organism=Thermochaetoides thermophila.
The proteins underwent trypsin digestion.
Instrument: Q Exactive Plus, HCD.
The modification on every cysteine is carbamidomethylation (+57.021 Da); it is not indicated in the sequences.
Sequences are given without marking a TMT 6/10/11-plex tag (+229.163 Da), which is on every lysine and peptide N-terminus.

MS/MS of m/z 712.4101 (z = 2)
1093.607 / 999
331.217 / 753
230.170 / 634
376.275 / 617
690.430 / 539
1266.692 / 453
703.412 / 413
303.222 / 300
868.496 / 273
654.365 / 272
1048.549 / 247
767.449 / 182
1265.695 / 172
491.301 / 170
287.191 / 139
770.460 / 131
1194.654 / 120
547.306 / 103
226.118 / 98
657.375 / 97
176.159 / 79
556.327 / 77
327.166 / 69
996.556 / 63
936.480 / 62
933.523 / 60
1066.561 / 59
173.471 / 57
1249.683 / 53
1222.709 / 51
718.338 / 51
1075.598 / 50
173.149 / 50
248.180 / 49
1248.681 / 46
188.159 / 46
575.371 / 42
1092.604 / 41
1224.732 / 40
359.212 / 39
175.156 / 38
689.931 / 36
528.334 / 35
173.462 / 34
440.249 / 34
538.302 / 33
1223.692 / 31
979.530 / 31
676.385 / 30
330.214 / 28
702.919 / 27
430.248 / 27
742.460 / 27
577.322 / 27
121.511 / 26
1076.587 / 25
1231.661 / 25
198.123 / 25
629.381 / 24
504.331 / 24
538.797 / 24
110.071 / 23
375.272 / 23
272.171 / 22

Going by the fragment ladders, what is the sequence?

The neutral mass of the precursor (m/z 712.4101, 2+) is 1422.806 Da.

From the C-terminus, the y series, with water plus one proton (19.018) as its origin:
y1 376.275: +357.257 = K(+229.16)
y2 491.301: +115.026 = D
y3 654.365: +163.064 = Y
y4 767.449: +113.084 = L/I
y5 868.496: +101.047 = T
y6 996.556: +128.060 = Q
y7 1093.607: +97.051 = P
Remainder from the last y ion to MH+: 330.21 = T with the terminal +229.16

Reading the b ions from the N-terminus, with a proton (1.007) as the start:
b1 331.217: +330.210 = T with the terminal +229.16
b3 556.327: +225.110 = a gap that could be P + Q
b4 657.375: +101.048 = T
b5 770.460: +113.085 = L/I
b6 933.523: +163.063 = Y
b7 1048.549: +115.026 = D
Subtract the last b ion from the whole peptide (MH+, less water): 357.25 = K(+229.16)

Peptide match TPQTLYDK; calc. mass 1422.812 Da. The mass differences alone cannot distinguish L from I.

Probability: 0.99
What each peak is: internal PQ-CO (198.123); internal PQ (226.118); tag ion (230.170); a(1) (303.222); internal PQT (327.166); b(1) (331.217); y(1) (376.275); internal PQTL (440.249); y(2) (491.301); a(3) (528.334); y(7)-H2O++ (538.302); y(7)-NH3++ (538.797); y(7)++ (547.306); b(3) (556.327); a(4) (629.381); y(3) (654.365); b(4) (657.375); parent-H2O++ (703.412); internal PQTLYD (718.338); a(5) (742.460); y(4) (767.449); b(5) (770.460); y(5) (868.496); b(6) (933.523); y(6)-NH3 (979.530); y(6) (996.556); b(7) (1048.549); y(7)-H2O (1075.598); y(7)-NH3 (1076.587); y(7) (1093.607)